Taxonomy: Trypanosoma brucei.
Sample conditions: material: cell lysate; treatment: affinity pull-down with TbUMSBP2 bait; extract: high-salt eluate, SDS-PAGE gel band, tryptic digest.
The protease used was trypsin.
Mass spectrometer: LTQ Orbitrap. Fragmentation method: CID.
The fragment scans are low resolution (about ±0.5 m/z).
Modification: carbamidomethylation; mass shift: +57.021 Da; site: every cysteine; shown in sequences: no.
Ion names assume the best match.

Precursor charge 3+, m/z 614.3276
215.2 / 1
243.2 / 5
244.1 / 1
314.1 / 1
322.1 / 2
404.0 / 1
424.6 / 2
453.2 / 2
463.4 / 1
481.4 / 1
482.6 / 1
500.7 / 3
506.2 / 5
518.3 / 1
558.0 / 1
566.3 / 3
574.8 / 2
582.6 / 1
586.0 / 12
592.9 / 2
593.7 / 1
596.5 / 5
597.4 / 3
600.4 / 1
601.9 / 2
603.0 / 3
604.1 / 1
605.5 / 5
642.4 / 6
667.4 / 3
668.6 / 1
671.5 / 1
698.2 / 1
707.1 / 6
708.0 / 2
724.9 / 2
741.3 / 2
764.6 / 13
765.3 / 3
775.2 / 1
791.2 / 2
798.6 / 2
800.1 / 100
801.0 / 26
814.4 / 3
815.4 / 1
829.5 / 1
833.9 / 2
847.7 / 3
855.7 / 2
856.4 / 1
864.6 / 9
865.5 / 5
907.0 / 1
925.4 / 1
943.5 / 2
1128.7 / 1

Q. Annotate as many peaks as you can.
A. y7 = 847.7 | y8²⁺ = 506.2 | y9²⁺ = 586.0 | y10²⁺ = 642.4 | y11²⁺ = 707.1 | y12²⁺ = 764.6 | y13²⁺ = 800.1 | y14²⁺ = 864.6 | b2 = 243.2 | b10²⁺ = 603.0 | y13-H2O²⁺ = 791.2

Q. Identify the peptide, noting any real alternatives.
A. IEADELCYPLHVILR
Probability correct: 99%

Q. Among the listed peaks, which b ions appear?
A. b2 and b10.

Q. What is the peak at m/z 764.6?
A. m/z 764.6 is identified as y12²⁺, representing the last 12 residues (DELCYPLHVILR), charge 2+.

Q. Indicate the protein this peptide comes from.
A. carboxypeptidase Taq (Tb11.02.0100, Q386R0), residues 349 to 363.

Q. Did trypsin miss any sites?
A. No site was missed.